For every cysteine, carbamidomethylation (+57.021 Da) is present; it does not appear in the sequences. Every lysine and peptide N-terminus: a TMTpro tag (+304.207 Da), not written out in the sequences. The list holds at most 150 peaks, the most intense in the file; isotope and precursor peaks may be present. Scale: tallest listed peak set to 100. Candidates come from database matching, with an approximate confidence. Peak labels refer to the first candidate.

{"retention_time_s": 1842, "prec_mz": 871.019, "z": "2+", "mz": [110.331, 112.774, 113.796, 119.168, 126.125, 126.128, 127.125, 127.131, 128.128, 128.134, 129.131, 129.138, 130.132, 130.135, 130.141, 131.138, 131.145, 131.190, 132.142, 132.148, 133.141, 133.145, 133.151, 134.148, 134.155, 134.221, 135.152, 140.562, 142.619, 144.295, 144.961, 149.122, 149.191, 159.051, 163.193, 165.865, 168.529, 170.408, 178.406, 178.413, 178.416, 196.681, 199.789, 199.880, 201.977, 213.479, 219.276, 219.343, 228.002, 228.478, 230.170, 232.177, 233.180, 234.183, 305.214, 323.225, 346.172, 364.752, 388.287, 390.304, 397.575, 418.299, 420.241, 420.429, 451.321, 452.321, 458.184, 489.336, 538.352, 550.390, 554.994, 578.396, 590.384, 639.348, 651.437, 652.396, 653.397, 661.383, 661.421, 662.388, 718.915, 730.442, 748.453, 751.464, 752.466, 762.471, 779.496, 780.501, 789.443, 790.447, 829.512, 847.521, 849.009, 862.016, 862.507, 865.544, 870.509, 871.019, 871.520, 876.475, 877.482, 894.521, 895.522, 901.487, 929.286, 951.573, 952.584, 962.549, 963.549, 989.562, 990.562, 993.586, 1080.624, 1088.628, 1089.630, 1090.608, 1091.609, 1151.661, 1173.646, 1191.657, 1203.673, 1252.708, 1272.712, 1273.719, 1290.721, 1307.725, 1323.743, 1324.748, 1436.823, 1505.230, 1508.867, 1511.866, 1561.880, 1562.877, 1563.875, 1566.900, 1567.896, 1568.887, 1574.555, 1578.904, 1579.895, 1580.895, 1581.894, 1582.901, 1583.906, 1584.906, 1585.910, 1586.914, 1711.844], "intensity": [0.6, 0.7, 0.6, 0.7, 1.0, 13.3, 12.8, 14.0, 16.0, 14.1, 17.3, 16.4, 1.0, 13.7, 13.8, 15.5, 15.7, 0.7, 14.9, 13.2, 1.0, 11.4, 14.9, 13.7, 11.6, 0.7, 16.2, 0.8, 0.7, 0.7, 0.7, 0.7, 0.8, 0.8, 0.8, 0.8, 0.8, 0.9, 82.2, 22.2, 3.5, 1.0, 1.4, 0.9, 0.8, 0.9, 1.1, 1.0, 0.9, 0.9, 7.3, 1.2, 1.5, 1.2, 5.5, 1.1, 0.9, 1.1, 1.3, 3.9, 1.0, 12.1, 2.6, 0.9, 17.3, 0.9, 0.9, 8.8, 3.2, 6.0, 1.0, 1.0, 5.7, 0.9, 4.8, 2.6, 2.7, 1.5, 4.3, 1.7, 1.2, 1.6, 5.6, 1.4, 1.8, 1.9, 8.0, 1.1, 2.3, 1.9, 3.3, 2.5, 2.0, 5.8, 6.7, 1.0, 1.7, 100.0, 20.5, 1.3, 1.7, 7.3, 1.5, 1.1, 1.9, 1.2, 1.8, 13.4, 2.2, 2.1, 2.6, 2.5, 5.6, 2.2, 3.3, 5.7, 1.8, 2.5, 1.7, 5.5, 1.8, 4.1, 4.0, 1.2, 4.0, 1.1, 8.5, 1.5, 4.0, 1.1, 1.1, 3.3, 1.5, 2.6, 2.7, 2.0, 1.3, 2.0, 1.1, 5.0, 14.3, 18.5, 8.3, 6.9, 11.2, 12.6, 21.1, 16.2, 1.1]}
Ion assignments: 451.321 y(1) +K, 550.390 y(2) +V, 651.437 y(3) +T, 779.496 y(4) +Q, 894.521 y(5) +D, 993.586 y(6) +V, 1080.624 y(7) +S, 1151.661 y(8) +A, 1252.708 y(9) +T, 1323.743 y(10) +A, 418.299 b(1) +L, 489.336 b(2) +A, 590.384 b(3) +T, 661.421 b(4) +A, 748.453 b(5) +S, 847.521 b(6) +V, 962.549 b(7) +D, 1090.608 b(8) +Q, 1191.657 b(9) +T, 1290.721 b(10) +V, 762.471 y(4)-NH3, 730.442 b(5)-H2O, 829.512 b(6)-H2O, 1173.646 b(9)-H2O, 1272.712 b(10)-H2O, 390.304 a(1), 862.016 precursor-H2O++, 862.507 precursor-NH3++, 871.019 precursor++, 305.214 whole tag, 126.125 reporter, 126.128 reporter, 127.125 reporter, 127.131 reporter, 128.128 reporter, 128.134 reporter, 129.131 reporter, 129.138 reporter, 130.132 reporter, 130.135 reporter, 130.141 reporter, 131.138 reporter, 131.145 reporter, 132.142 reporter, 132.148 reporter, 133.141 reporter, 133.145 reporter, 133.151 reporter, 134.148 reporter, 134.155 reporter, 135.152 reporter, 452.321 y(1) M+1, 780.501 y(4) M+1, 871.520 precursor++ M+1, 895.522 y(5) M+1, 963.549 b(7) M+1, 1091.609 b(8) M+1, 1273.719 b(10)-H2O M+1, 1324.748 y(10) M+1
Candidate: LATASVDQTVK (99%)
Formula: C64[13C]14H135N15[15N]4O24; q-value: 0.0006; Cleavage: one end was not made by the enzyme; Order not fixed by the main ion series: none

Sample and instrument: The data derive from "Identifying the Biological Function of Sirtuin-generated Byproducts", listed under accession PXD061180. Material from Homo sapiens was analysed. Sample details: strain: HCT116; material: cell lysate; extract: soluble fraction after 48-58 °C heat gradient; multiplexed treatments: water control, O-acetyl-ADP-ribose, ADP-ribose, nicotinamide, NAD, AMP (1 mM each). The protein sample was treated with trypsin for digestion. The instrument was Orbitrap Fusion Lumos, and the fragmentation method was HCD.